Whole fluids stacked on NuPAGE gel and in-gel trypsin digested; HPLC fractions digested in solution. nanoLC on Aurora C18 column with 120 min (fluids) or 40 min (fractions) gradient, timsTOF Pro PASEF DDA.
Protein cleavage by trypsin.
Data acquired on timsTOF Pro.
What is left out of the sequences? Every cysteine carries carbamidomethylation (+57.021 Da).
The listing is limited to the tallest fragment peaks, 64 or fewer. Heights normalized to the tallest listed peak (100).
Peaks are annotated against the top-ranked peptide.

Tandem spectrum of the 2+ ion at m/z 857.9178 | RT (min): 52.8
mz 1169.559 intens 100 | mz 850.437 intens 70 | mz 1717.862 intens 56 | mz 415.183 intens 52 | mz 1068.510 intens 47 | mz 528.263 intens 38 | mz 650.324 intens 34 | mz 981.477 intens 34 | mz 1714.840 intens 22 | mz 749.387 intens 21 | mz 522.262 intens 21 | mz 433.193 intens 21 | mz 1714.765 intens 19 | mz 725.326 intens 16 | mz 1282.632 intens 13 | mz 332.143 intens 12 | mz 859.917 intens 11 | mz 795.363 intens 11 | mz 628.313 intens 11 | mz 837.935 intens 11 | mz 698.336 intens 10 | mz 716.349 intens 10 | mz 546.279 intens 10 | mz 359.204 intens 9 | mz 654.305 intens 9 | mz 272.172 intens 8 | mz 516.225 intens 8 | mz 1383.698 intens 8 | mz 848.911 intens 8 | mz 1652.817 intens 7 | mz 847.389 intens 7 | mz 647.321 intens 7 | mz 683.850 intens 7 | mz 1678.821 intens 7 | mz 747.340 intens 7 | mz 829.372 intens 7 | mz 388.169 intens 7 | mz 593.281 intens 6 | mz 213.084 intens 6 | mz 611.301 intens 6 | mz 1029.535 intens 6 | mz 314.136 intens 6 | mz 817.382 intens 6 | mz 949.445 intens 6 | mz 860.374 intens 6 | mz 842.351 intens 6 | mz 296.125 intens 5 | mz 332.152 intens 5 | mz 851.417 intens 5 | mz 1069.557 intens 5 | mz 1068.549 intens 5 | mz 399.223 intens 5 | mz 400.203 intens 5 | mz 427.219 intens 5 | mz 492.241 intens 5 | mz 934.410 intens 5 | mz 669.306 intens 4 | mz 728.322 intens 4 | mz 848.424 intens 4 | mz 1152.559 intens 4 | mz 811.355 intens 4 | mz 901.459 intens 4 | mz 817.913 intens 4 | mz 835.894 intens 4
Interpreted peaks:
272.172 → y_2 +PR
359.204 → y_3 +S
522.262 → y_4 +Y
650.324 → y_5 +Q
749.387 → y_6 +V
850.437 → y_7 +T
981.477 → y_8 +M
1068.510 → y_9 +S
1169.559 → y_10 +T
1282.632 → y_11 +I
1383.698 → y_12 +T
332.143 → b_3 +TTE
433.193 → b_4 +T
546.279 → b_5 +I
647.321 → b_6 +T
683.850 → y_12-NH3^2
314.136 → b_3-H2O
415.183 → b_4-H2O
528.263 → b_5-H2O
716.349 → b_7-H2O
847.389 → b_8-H2O
848.911 → prec-H2O^2
492.241 → internal-TVQY
Peptide: TTETITSMTVQYSPR, secure, 99%
Modified residues: none | Calculated monoisotopic mass: 1713.8244 Da | Backbone bonds with an ion: 11 of 14 | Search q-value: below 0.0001 | Measured neutral mass: 1713.821 Da | Stretches of unproven order: T1-E3, P14-R15